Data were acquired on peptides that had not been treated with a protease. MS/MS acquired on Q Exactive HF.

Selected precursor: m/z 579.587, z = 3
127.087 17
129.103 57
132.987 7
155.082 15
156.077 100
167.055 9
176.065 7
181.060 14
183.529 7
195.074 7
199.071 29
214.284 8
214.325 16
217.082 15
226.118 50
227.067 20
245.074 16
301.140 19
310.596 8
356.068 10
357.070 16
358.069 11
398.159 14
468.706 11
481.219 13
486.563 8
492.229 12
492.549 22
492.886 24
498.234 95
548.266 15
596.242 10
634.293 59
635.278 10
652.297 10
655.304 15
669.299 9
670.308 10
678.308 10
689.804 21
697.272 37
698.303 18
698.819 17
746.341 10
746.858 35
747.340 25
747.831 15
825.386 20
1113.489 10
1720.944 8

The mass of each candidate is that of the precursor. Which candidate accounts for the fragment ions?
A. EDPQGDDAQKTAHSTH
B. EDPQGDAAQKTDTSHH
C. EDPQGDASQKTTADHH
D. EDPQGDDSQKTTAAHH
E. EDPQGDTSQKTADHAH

EDPQGDAAQKTDTSHH (B). Matched b and y ions stand at 6 for A, 8 for B, 5 for C, 5 for D and 5 for E.

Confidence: high
Fragment ions: y1 = 156.077, y4 = 481.219, y5 = 596.242, y7 = 825.386, y10++ = 548.266, y12++ = 634.293, y13++ = 698.303, y14+++ = 498.234, b2 = 245.074, y8-NH3++ = 468.706, y13-NH3++ = 689.804, b2-H2O = 227.067, a2 = 217.082